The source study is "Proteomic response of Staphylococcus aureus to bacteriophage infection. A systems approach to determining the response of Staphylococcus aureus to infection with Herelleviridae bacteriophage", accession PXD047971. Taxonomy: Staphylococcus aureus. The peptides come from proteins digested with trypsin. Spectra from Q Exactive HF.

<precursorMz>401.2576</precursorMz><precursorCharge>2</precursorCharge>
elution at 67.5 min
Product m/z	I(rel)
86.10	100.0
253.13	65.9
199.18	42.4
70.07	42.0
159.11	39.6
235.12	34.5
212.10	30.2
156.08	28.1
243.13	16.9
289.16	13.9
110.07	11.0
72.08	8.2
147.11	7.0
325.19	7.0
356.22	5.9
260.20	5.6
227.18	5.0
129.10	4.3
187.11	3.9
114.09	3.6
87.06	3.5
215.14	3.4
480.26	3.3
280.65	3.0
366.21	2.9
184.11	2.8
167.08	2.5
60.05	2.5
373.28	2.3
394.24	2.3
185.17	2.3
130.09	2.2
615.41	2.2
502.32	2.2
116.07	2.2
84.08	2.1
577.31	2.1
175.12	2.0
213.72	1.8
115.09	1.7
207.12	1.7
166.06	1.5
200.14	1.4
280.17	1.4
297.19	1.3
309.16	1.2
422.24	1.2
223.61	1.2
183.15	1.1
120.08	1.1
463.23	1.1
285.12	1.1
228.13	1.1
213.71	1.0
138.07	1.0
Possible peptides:
1. SVIEIIK [very likely]
Mods: none
Theoretical neutral mass: 800.5008 Da
Bond coverage: 5 of 6
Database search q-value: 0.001
Order not fixed by the main ion series: S1-V2
Ions assigned: 60.05 -> a1; 72.08 -> immonium V; 84.08 -> immonium K-NH3; 86.10 -> immonium L/I; 129.10 -> y1-H2O; 130.09 -> y1-NH3; 147.11 -> y1; 159.11 -> a2; 187.11 -> b2; 260.20 -> y2; 356.22 -> int. IEI; 373.28 -> y3; 502.32 -> y4; 615.41 -> y5